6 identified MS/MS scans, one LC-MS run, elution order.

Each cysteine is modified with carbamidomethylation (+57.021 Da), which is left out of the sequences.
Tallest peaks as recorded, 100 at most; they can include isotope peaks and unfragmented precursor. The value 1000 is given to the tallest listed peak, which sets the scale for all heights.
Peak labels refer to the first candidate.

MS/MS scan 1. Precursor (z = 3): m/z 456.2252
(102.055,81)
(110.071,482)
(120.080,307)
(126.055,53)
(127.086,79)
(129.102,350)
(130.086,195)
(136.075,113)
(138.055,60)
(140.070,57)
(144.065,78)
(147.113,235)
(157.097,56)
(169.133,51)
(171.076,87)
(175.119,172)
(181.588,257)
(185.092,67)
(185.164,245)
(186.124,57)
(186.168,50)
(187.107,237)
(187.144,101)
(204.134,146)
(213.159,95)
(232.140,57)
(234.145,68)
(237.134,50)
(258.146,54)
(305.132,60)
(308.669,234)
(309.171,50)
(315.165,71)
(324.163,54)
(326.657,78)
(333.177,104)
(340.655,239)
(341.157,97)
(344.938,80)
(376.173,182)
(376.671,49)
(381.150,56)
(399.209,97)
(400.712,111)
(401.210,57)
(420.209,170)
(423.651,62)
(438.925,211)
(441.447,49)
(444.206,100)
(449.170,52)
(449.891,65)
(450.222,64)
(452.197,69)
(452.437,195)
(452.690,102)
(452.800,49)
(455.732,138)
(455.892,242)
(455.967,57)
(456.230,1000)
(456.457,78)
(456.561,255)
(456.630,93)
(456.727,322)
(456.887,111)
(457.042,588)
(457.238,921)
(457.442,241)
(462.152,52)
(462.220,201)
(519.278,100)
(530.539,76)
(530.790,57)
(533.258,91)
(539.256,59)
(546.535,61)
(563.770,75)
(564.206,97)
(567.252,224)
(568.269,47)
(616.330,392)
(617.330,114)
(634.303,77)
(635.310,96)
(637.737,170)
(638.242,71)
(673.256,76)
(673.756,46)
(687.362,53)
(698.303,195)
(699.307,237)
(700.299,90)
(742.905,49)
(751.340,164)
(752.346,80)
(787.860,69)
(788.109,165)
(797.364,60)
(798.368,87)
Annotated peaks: 102.055 is imm. E | 175.119 is y1 | 258.146 is b5^2+ | 308.669 is b6^2+ | 309.171 is b6^2+ M+1 | 376.173 is y6^2+ | 376.671 is y6^2+ M+1 | 616.330 is b6 | 617.330 is b6 M+1 | 751.340 is y6 | 752.346 is y6 M+1
Candidates, best first: {"KSEGLTQSM(+15.99)VDR": "probable"}
Calculated monoisotopic mass: 1365.6558 Da; Backbone bonds with an ion: 3 of 11; Protein: KAT8 regulatory NSL complex subunit 3 (KANSL3, Q9P2N6); Location: 447-458; Organism: Homo sapiens; Neutral mass: 1365.654 Da

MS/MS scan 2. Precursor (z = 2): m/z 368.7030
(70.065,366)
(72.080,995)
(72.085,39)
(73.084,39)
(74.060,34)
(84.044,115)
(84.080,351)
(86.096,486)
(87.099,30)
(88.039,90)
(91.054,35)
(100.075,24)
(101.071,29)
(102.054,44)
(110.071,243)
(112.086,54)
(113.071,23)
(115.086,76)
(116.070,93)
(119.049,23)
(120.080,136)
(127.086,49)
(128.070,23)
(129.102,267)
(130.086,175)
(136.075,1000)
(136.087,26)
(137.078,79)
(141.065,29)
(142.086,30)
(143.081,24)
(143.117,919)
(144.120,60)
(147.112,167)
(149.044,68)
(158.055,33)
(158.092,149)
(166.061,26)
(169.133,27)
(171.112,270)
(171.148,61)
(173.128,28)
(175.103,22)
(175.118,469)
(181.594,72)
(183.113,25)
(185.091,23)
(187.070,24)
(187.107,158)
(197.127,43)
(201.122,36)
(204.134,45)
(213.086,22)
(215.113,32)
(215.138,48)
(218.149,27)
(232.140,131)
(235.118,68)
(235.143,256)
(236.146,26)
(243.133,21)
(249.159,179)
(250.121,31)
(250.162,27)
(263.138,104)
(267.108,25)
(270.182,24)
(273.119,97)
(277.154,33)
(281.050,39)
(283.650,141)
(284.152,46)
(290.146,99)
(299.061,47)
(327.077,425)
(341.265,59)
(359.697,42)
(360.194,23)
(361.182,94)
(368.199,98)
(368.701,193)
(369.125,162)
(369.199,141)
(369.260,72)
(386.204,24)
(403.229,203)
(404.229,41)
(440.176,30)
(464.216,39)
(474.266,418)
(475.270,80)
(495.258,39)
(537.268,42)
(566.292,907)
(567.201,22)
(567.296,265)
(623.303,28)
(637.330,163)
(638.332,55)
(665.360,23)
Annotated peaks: 84.080 is imm. K-NH3 | 86.096 is imm. L/I | 87.099 is imm. L/I M+1 | 129.102 is y1-H2O | 130.086 is y1-NH3 | 136.075 is imm. Y | 137.078 is imm. Y M+1 | 143.117 is a2 | 144.120 is a2 M+1 | 147.112 is y1 | 171.112 is b2 | 201.122 is y2-NH3 | 218.149 is y2 | 283.650 is y5^2+ | 284.152 is y5^2+ M+1 | 359.697 is p-H2O^2+ | 368.701 is p^2+ | 369.199 is p^2+ M+1 | 386.204 is y4-NH3 | 403.229 is y4 | 404.229 is y4 M+1 | 566.292 is y5 | 567.296 is y5 M+1
Candidates, best first: {"LGYANAK": "probable"}
Calculated monoisotopic mass: 735.3915 Da; Backbone bonds with an ion: 4 of 6; Neutral mass: 735.391 Da

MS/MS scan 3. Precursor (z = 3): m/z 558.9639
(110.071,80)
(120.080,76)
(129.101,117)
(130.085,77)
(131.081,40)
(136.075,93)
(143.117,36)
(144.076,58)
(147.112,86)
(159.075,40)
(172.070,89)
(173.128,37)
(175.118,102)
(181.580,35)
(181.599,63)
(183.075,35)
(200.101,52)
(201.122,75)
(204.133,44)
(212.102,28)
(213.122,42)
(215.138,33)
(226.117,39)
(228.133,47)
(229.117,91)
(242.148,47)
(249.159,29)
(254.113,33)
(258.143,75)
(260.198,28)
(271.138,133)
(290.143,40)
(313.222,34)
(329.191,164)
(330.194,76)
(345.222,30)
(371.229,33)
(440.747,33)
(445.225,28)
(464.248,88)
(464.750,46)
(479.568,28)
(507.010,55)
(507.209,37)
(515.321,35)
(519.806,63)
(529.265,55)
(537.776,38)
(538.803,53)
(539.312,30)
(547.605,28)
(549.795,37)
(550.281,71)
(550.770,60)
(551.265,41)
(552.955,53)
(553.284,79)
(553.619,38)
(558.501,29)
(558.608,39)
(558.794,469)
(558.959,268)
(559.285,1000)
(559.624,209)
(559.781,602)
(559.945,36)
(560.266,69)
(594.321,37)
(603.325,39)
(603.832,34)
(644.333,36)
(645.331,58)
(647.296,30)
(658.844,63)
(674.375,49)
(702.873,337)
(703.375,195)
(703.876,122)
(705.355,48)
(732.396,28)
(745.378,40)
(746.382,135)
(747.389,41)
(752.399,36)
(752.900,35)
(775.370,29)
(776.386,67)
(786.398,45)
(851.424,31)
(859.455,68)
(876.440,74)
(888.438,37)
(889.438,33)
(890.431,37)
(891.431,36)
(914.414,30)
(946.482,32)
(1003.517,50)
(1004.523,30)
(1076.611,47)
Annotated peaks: 110.071 is imm. H | 129.101 is y1-H2O | 130.085 is y1-NH3 | 144.076 is a2 | 147.112 is y1 | 172.070 is b2 | 228.133 is internal GVA | 249.159 is y5-H2O^2+ | 254.113 is b3-NH3 | 260.198 is y2 | 271.138 is b3 | 313.222 is y3-H2O | 440.747 is y8^2+ | 515.321 is y5 | 538.803 is y10^2+ | 552.955 is p-H2O^3+ | 553.284 is p-NH3^3+ | 553.619 is p-NH3^3+ M+1 | 558.959 is p^3+ | 594.321 is y11-H2O^2+ | 603.325 is y11^2+ | 603.832 is y11^2+ M+1 | 658.844 is y12-NH3^2+ | 702.873 is y13^2+ | 703.375 is y13^2+ M+1 | 703.876 is y13^2+ M+2 | 752.399 is y14^2+ | 752.900 is y14^2+ M+1 | 1076.611 is y10
Candidates, best first: {"NGVAQEPVHLDSPAIK": "confident"}
Calculated monoisotopic mass: 1673.8737 Da; Backbone bonds with an ion: 8 of 15; Protein: Alpha-1B-glycoprotein (A1BG, P04217); Location: 63-78; Organism: Homo sapiens; Neutral mass: 1673.870 Da
Further peaks fit a co-eluting peptide: SAVITSLDPGR (2+, m/z 558.31): 159.075 is b2 | 175.118 is y1 | 258.143 is b3 | 329.191 is y3 | 371.229 is b4 | 644.333 is y6 | 745.378 is y7

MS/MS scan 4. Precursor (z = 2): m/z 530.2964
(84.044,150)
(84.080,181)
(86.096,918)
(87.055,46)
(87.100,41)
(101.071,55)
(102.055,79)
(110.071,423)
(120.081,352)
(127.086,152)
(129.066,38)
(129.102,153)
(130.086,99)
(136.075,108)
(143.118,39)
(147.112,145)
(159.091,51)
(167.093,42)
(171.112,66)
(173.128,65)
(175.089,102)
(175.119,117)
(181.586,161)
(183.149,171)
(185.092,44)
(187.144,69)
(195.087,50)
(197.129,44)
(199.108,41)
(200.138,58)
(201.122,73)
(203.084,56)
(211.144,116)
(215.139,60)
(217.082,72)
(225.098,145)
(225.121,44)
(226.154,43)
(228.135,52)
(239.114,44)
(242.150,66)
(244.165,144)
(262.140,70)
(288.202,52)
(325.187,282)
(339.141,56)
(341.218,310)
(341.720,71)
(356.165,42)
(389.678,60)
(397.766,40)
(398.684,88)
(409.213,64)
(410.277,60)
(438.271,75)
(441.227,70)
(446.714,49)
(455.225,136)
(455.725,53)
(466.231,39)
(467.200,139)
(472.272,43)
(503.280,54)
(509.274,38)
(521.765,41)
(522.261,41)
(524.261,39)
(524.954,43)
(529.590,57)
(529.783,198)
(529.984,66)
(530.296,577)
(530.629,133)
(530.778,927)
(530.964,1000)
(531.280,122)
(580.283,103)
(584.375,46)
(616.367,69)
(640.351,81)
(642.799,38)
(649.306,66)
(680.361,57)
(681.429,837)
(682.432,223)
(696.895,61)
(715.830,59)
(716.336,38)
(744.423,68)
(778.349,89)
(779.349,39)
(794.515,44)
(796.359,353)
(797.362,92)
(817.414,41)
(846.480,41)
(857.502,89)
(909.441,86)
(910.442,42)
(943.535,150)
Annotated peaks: 84.044 is imm. Q-NH3 | 84.080 is imm. K-NH3 | 86.096 is imm. L/I | 87.100 is imm. L/I M+1 | 101.071 is imm. Q | 129.102 is y1-H2O | 130.086 is y1-NH3 | 147.112 is y1 | 175.089 is a2 | 203.084 is b2 | 262.140 is y2 | 503.280 is y4 | 530.296 is p^2+ | 616.367 is y5 | 744.423 is y6 | 857.502 is y7
Candidates, best first: {"AMLQLLQDK": "confident"}
Calculated monoisotopic mass: 1058.5794 Da; Backbone bonds with an ion: 6 of 8; Protein: Interferon-induced GTP-binding protein Mx1 (MX1, P20591); Location: 615-623; Organism: Homo sapiens; Neutral mass: 1058.578 Da

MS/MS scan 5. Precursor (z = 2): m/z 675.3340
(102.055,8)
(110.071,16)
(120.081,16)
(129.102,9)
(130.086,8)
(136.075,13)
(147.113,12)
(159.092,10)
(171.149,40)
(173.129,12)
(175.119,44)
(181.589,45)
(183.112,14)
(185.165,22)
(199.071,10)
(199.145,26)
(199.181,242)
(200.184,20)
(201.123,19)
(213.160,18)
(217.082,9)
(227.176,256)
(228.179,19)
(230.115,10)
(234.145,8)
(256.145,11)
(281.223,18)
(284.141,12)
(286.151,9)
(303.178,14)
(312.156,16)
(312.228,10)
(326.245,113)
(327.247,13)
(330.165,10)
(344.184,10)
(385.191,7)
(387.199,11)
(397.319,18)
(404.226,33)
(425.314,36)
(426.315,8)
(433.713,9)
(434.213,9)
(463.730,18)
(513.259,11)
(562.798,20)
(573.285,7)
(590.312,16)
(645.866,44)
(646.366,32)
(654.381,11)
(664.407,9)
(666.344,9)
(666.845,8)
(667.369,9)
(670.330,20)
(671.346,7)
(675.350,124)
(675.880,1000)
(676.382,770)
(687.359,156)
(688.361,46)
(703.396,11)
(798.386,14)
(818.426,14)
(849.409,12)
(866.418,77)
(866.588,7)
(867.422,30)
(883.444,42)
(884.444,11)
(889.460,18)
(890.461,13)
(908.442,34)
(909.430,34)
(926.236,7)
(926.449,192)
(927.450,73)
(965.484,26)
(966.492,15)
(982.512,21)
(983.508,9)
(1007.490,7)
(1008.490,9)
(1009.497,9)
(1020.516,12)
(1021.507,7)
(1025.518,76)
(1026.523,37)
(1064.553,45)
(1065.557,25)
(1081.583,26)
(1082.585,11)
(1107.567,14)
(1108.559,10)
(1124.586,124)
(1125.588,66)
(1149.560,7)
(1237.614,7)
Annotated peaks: 102.055 is imm. E | 129.102 is y1-H2O | 130.086 is y1-NH3 | 147.113 is y1 | 173.129 is a2 | 183.112 is b2-H2O | 201.123 is b2 | 234.145 is y2 | 312.156 is b3-H2O | 330.165 is b3 | 573.285 is y5-NH3 | 590.312 is y5 | 703.396 is y6 | 818.426 is y7 | 889.460 is y8 | 890.461 is y8 M+1 | 1020.516 is y9 | 1149.560 is y10
Candidates, best first: {"LSEMADLENLSK": "probable"}
Calculated monoisotopic mass: 1348.6544 Da; Backbone bonds with an ion: 8 of 11; Protein: ABC-type organic anion transporter ABCA8 (ABCA8, O94911); Location: 547-558; Organism: Homo sapiens; Neutral mass: 1348.653 Da

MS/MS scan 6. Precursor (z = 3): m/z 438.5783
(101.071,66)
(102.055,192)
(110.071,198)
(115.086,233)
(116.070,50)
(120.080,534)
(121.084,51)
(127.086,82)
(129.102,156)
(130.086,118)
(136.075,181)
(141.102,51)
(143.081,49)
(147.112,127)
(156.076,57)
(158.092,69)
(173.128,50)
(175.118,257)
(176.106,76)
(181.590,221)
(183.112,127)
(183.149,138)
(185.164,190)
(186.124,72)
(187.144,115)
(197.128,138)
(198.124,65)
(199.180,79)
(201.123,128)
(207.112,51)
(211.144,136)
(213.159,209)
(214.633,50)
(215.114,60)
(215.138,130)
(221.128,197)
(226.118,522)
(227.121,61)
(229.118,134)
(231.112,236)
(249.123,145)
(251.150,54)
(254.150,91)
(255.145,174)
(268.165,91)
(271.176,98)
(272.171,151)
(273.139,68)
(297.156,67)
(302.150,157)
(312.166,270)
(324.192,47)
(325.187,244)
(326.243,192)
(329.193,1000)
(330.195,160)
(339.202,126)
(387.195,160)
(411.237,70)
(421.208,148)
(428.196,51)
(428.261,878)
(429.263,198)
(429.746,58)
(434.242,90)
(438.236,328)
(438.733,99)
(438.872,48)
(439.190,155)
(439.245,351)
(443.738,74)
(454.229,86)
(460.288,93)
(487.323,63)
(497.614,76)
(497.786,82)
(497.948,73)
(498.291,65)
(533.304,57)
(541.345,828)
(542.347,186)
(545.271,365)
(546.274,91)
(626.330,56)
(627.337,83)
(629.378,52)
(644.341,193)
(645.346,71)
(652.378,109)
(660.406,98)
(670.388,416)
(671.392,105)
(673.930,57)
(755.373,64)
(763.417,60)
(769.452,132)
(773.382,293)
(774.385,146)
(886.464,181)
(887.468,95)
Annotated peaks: 101.071 is imm. Q | 102.055 is imm. E | 120.080 is imm. F | 121.084 is imm. F M+1 | 158.092 is y1-NH3 | 175.118 is y1 | 185.164 is internal LV-CO | 198.124 is internal PQ-CO | 201.123 is internal VE-CO | 213.159 is internal LV | 214.633 is y4^2+ | 221.128 is a2 | 226.118 is internal PQ | 227.121 is internal PQ M+1 | 229.118 is internal VE | 231.112 is b2-H2O | 249.123 is b2 | 254.150 is internal VGP | 255.145 is y2-NH3 | 271.176 is y5^2+ | 272.171 is y2 | 297.156 is internal APQ | 302.150 is b3-H2O | 312.166 is y3-NH3 | 325.187 is internal PQV | 329.193 is y3 | 330.195 is y3 M+1 | 411.237 is y4-NH3 | 428.261 is y4 | 429.263 is y4 M+1 | 454.229 is internal PQVE | 497.786 is y9^2+ | 498.291 is y9^2+ M+1 | 533.304 is y10^2+ | 541.345 is y5 | 542.347 is y5 M+1 | 545.271 is b5 | 546.274 is b5 M+1 | 626.330 is b6-H2O | 644.341 is b6 | 645.346 is b6 M+1 | 652.378 is y6-H2O | 670.388 is y6 | 671.392 is y6 M+1 | 755.373 is b7-H2O | 769.452 is y7 | 773.382 is b7 | 774.385 is b7 M+1 | 886.464 is b8 | 887.468 is b8 M+1
Candidates, best first: {"FTAPQVELVGPR": "confident"}
Calculated monoisotopic mass: 1312.7139 Da; Backbone bonds with an ion: 9 of 11; Protein: Periaxin (PRX, Q9BXM0); Location: 229-240; Organism: Homo sapiens; Neutral mass: 1312.713 Da

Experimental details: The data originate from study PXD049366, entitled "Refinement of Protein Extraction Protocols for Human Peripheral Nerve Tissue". Species of origin: Homo sapiens. Digestion protease: trypsin. The spectra come from Orbitrap Eclipse, and fragmentation was by HCD.